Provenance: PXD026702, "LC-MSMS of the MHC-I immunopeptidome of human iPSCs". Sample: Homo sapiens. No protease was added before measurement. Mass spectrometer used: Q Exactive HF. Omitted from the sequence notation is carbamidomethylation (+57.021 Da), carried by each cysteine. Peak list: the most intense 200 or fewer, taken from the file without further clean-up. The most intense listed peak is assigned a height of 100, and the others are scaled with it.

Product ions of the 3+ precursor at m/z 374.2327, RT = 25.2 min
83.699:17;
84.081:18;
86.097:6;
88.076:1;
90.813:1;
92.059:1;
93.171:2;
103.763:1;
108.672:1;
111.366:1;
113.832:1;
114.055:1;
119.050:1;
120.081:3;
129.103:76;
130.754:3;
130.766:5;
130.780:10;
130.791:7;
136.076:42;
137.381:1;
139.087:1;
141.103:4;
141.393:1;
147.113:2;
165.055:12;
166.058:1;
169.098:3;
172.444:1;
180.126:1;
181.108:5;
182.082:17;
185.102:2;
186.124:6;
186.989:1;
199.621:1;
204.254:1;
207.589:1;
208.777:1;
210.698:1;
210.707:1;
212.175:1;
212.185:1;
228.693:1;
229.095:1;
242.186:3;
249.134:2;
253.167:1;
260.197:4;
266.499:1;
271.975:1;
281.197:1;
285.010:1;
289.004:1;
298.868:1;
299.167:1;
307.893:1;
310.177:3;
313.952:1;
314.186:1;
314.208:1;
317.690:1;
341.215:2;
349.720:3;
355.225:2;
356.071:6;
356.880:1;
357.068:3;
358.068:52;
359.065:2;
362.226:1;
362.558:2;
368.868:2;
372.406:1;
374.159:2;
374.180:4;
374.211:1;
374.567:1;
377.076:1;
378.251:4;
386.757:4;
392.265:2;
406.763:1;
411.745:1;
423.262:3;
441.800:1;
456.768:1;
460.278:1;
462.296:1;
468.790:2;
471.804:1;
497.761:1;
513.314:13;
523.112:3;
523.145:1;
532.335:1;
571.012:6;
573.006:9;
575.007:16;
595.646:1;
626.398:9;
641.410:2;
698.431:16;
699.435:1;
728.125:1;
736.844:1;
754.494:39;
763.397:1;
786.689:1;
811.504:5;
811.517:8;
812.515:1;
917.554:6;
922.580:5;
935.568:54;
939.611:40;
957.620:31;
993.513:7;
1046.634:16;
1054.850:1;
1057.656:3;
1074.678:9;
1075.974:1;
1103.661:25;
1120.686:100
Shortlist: {"GKIRKDLKY": "high"}
Chemical formula: C51H89N15O13
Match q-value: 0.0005
Protein's organism: Homo sapiens
Observed mass: 1119.676 Da
Explained peaks: K-NH3 immonium 84.081, L/I immonium 86.097, Y immonium 136.076, b3-H2O^2 141.103, b2-NH3 169.098, y1 182.082, b2 186.124, b3-H2O 281.197, y2 310.177, b6^2 349.720, y8^3 355.225, y6^2 411.745, y3 423.262, internal-IRKD 513.314, y8^2 532.335, b6 698.431, b6+i 699.435, b7 811.517, b7+i 812.515, y7-H2O 917.554, b8-NH3 922.580, y7 935.568, b8 939.611, y8-NH3 1046.634, parent 1120.686